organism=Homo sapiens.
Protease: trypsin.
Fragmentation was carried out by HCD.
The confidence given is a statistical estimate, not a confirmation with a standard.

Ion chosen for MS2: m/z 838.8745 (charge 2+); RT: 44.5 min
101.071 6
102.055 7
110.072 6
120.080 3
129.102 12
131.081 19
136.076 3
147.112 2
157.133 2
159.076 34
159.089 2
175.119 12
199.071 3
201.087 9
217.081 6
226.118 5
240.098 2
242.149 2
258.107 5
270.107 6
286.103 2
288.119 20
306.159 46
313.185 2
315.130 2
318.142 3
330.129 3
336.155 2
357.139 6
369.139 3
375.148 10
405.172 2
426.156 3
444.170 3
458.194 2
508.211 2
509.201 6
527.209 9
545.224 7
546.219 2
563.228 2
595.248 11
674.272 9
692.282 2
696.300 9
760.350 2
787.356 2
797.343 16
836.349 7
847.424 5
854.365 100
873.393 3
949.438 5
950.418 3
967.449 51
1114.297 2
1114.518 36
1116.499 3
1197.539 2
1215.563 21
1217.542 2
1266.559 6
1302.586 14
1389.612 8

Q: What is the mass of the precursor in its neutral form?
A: 1675.734 Da [(m/z − 1.00728) × 2].

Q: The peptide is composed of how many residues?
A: Residue count: 16.

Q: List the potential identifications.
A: SAESSTFLGTTSSDMR [99%]

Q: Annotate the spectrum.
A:
  175.119 y_1
  306.159 y_2
  508.211 y_4
  595.248 y_5
  696.300 y_6
  797.343 y_7
  854.365 y_8
  967.449 y_9
  1114.518 y_10
  1215.563 y_11
  1302.586 y_12
  1389.612 y_13
  159.076 b_2
  288.119 b_3
  375.148 b_4
  563.228 b_6
  836.349 y_8-H2O
  949.438 y_9-H2O
  950.418 y_9-NH3
  1197.539 y_11-H2O
  270.107 b_3-H2O
  357.139 b_4-H2O
  444.170 b_5-H2O
  545.224 b_6-H2O
  692.282 b_7-H2O
  131.081 a_2
  199.071 internal ES-H2O
  201.087 internal AE
  217.081 internal ES
  318.142 internal STF-H2O
  336.155 internal STF
  102.055 imm E
  120.080 imm F

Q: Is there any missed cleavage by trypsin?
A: It has none.

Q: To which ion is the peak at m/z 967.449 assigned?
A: The m/z 967.449 peak is y_9, meaning the last 9 residues (LGTTSSDMR), charge 1+.